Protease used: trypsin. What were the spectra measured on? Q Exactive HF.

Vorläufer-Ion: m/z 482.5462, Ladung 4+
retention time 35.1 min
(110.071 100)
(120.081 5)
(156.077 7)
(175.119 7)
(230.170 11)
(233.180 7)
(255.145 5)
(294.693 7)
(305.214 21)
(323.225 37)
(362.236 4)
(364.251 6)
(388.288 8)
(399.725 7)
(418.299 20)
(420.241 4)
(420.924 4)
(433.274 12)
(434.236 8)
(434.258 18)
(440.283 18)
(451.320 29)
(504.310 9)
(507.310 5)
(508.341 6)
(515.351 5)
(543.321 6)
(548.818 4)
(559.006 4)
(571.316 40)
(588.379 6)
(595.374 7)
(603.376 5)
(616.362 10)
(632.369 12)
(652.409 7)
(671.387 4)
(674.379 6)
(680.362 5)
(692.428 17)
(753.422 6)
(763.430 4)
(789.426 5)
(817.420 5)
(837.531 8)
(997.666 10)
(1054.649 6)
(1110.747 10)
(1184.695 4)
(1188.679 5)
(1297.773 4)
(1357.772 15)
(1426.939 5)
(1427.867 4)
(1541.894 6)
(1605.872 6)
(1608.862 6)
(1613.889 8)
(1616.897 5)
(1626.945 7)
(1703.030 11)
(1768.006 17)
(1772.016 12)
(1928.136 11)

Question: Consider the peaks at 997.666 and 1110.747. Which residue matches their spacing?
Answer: The gap amounts to 113.081; the matching residue is leucine or isoleucine (L/I) at residue mass 113.084.

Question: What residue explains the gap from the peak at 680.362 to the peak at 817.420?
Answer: It works out to 137.058, which fits histidine (H) (residue mass 137.059).

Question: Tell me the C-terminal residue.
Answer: Lysine (K)

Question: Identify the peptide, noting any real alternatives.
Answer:
* [TMTpro]-M[Oxidation]LDHLNK[TMTpro]K[TMTpro]: 0.95

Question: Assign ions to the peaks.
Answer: y1 451.320; y3 997.666; y4 1110.747; b3 680.362; b4 817.420; b3-CH4SO 616.362; b4-CH4SO 753.422; a4 789.426; immonium H 110.071; whole tag 305.214